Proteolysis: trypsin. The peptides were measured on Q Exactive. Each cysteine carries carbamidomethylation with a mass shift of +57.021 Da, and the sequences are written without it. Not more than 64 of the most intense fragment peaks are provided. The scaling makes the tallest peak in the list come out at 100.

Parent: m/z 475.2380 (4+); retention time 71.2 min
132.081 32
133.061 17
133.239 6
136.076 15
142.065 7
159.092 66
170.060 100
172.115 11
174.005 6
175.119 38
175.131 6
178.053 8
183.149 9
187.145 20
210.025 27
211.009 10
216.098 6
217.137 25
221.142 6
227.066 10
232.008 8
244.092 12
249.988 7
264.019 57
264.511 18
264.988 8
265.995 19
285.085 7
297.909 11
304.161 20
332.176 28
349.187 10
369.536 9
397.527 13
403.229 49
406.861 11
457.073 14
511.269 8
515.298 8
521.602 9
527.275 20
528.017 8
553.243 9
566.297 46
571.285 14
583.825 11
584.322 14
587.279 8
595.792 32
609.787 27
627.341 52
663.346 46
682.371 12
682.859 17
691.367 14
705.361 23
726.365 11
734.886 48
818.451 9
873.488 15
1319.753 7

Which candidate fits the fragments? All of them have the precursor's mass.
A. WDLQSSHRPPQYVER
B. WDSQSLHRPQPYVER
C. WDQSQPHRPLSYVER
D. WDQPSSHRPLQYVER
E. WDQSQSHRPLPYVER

The peptide is WDQSQSHRPLPYVER (E). b and y ions matched: 5 for A, 8 for B, 8 for C, 6 for D and 13 for E.

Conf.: 99%
Labelled peaks: 159.092 (Imm-W), 627.341 (y10^2+), 403.229 (y3), 734.886 (y12^2+), 566.297 (y4), 663.346 (y5), 175.119 (y1), 332.176 (y5^2+), 609.787 (b10-17^2+), 304.161 (y2), 682.859 (y11-17^2+), 136.076 (Imm-Y), 873.488 (y7), 691.367 (y11^2+), 584.322 (y9^2+ M+1), 571.285 (y14^3+), 244.092 (int DQ), 682.371 (y11-18^2+), 583.825 (y9^2+), 553.243 (b9-17^2+), 515.298 (y8^2+), 216.098 (int QS)